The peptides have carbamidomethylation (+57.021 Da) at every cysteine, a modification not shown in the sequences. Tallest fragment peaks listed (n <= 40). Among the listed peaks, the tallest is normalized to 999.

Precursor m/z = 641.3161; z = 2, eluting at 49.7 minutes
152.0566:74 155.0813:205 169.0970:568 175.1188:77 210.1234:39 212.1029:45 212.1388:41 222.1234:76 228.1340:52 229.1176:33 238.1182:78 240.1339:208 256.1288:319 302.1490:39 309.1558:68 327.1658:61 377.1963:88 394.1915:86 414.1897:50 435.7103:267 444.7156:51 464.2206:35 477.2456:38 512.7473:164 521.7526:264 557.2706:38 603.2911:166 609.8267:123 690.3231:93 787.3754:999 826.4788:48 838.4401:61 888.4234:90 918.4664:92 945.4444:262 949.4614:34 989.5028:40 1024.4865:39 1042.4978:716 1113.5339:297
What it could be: {"APAPGTPSPEAMR": "very high"}
Chemical formula: C54H88N16O18S | Intensity explained: 87% | Bond coverage: 9 of 12 | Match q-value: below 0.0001 | Taxon: Ruegeria pomeroyi | Order not shown by the fragments: A1-P2, P9-E10, A11-M12
Fragment assignments: 175.1188 [y1], 377.1963 [y3], 603.2911 [y5], 690.3231 [y6], 787.3754 [y7], 394.1915 [y7^2], 888.4234 [y8], 444.7156 [y8^2], 945.4444 [y9], 1042.4978 [y10], 521.7526 [y10^2], 1113.5339 [y11], 557.2706 [y11^2], 169.0970 [b2], 240.1339 [b3], 435.7103 [y8-H2O^2], 464.2206 [y9-H2O^2], 1024.4865 [y10-H2O], 512.7473 [y10-H2O^2], 222.1234 [b3-H2O], 477.2456 [b6-H2O], 212.1388 [a3], 155.0813 [int. PG], 238.1182 [int. PGT-H2O], 256.1288 [int. PGT], 327.1658 [int. APGT]

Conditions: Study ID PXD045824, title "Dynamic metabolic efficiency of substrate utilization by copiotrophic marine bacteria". Organisms in this study: Alteromonas macleodii and Ruegeria pomeroyi DSS-3. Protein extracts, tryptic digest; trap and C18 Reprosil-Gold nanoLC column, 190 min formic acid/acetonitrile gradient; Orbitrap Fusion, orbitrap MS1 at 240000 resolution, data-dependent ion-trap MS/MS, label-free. Protein digestion was performed with trypsin. Instrument used: Orbitrap Fusion.